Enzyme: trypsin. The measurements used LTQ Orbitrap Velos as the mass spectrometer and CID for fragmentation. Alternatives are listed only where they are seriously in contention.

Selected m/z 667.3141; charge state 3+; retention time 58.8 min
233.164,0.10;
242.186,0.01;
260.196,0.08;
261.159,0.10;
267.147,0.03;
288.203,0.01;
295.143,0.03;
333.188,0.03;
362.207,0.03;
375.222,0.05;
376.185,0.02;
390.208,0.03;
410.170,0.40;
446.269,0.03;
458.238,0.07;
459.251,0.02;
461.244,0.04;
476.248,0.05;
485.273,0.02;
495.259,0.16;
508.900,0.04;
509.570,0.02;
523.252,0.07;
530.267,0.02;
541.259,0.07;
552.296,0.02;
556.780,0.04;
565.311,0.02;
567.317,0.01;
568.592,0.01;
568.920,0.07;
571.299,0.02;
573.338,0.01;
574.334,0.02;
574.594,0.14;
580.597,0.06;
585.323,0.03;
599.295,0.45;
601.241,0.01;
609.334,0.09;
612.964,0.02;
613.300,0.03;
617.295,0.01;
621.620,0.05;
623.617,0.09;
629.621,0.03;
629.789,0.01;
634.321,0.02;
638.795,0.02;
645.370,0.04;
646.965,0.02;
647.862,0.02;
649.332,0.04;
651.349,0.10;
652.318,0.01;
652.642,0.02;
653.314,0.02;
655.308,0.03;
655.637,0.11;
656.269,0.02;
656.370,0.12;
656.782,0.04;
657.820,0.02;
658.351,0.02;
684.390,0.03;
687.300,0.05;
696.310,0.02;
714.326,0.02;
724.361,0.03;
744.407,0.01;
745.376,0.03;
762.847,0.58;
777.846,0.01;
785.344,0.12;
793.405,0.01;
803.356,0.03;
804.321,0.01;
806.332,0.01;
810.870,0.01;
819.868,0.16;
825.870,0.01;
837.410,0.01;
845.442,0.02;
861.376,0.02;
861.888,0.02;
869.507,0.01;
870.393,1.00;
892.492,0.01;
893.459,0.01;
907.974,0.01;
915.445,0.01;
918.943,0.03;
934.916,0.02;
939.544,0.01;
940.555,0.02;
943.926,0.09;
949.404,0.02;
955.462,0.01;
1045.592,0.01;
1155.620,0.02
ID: IFTNPDDSRTEDYITGR
Match probability: 0.99
PTMs: none; Chemical formula: C85H130N24O32; Monoisotopic mass: 1998.9283 Da; Precursor error: -3.9 ppm; Cleavages seen: 10 of 16; Observed mass: 1998.920 Da; Residues whose order the peaks leave open: S8-E11, T15-R17
Peak annotations: 233.16 [a2], 261.16 [b2], 333.19 [y3], 362.21 [b3], 446.27 [y4], 458.24 [b4-H2O], 476.25 [b4], 580.60 [y15^3+], 599.30 [y10^2+], 609.33 [y5], 629.62 [y16^3+], 629.79 [b11-H2O^2+], 638.80 [b11^2+], 687.30 [b12-H2O^2+], 696.31 [b12^2+], 714.33 [y12^2+], 724.36 [y6], 762.85 [y13^2+], 785.34 [b7-H2O], 803.36 [b7], 810.87 [y14-H2O^2+], 819.87 [y14^2+], 825.87 [b14-NH3^2+], 861.89 [y15-NH3^2+], 870.39 [y15^2+], 934.92 [y16-H2O^2+], 943.93 [y16^2+]